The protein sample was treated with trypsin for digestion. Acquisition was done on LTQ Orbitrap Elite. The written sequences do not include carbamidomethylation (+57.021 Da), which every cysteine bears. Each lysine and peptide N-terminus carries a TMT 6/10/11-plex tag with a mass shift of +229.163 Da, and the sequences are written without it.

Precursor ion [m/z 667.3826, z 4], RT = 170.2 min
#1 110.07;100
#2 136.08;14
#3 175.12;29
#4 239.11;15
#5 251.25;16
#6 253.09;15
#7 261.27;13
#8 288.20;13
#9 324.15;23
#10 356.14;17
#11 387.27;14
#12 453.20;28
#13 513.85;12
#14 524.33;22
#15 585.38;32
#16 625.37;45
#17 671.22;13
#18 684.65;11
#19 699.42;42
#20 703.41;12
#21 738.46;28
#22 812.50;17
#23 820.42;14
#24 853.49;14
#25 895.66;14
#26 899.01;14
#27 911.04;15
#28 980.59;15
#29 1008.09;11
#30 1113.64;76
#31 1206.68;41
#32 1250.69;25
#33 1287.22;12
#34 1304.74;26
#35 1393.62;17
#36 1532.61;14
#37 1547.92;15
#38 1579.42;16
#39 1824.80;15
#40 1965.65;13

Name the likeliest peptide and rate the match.
LLENLSVDHLPPEEIITHVLR
Probability: 99%
Runners-up: none

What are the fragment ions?
Imm-H = 110.07 | y1+ = 175.12 | TH internal = 239.11 | DH internal = 253.09 | y2+ = 288.20 | PPE internal = 324.15 | PEE internal = 356.14 | y3+ = 387.27 | PPEE internal = 453.20 | y4+ = 524.33 | b3+ = 585.38 | y5+ = 625.37 | b4+ = 699.42 | y6+ = 738.46 | b5+ = 812.50 | y8+ = 980.59 | b8+ = 1113.64 | y10+ = 1206.68 | b9+ = 1250.69

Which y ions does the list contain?
y1, y2, y3, y4, y5, y6, y8 and y10.

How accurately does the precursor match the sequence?
Expected m/z 667.3824; deviation +0.3 ppm.